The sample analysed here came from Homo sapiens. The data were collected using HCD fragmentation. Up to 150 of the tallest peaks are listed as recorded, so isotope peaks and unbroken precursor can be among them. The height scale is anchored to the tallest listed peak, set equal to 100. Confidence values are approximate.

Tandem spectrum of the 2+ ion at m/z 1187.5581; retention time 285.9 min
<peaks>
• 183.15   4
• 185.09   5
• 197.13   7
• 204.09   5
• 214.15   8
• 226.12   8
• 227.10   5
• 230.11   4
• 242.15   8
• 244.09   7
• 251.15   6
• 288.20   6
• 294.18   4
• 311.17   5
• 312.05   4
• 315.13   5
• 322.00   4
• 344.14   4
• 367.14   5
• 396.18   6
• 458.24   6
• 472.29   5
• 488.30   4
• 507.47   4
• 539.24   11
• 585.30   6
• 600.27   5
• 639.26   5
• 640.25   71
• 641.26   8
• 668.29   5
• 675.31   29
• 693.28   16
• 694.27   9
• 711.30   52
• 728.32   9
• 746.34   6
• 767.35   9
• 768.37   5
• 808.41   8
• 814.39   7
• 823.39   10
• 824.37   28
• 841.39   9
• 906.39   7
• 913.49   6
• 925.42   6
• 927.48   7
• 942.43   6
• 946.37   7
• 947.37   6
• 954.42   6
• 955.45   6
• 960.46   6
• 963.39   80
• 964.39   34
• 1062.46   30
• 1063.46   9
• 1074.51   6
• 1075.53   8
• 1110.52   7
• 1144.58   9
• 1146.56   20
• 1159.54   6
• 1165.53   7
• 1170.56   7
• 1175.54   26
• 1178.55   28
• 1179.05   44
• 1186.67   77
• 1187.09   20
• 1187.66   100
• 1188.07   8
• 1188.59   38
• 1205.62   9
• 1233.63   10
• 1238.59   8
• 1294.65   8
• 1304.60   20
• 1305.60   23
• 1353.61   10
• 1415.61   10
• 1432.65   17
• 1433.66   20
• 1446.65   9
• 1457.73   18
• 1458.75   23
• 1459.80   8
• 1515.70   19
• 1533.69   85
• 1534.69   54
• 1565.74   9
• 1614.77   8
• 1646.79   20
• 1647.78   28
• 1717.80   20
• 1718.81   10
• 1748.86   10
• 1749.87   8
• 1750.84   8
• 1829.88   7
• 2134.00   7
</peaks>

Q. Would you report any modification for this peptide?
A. Yes, report carbamidomethylation on C15.

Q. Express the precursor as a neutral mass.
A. In daltons, 2373.102, from (m/z − 1.00728) × 2.

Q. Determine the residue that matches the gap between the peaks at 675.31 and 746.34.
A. It works out to 71.03, which fits alanine (A) (residue mass 71.04).

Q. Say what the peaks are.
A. 675.31 is y5, 746.34 is y6, 906.39 is y7, 963.39 is y8, 1062.46 is y9, 1175.54 is y10, 1304.60 is y11, 1432.65 is y12, 1533.69 is y13, 767.35 is y13++, 1646.79 is y14, 1717.80 is y15, 242.15 is b2, 728.32 is b7, 841.39 is b8, 942.43 is b9, 946.37 is y8-NH3, 1415.61 is y12-NH3, 1515.70 is y13-H2O, 396.18 is b4-H2O, 639.26 is b6-H2O, 640.25 is b6-NH3, 711.30 is b7-NH3, 823.39 is b8-H2O, 824.37 is b8-NH3, 925.42 is b9-NH3, 1294.65 is b12-H2O, 214.15 is a2, 1178.55 is prec-H2O++, 230.11 is internal TQ, 244.09 is internal NE, 251.15 is internal HL, 641.26 is b6-NH3 13C, 947.37 is y8-NH3 13C, 964.39 is y8 13C, 1063.46 is y9 13C, 1179.05 is prec-H2O++ 13C, 1305.60 is y11 13C, 1433.66 is y12 13C, 1534.69 is y13 13C, 1718.81 is y15 13C

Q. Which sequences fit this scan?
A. QLGDNEAITQEIVGC(cam)AHLENY
ID confidence: confident, 99%

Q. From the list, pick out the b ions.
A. b2, b7, b8 and b9.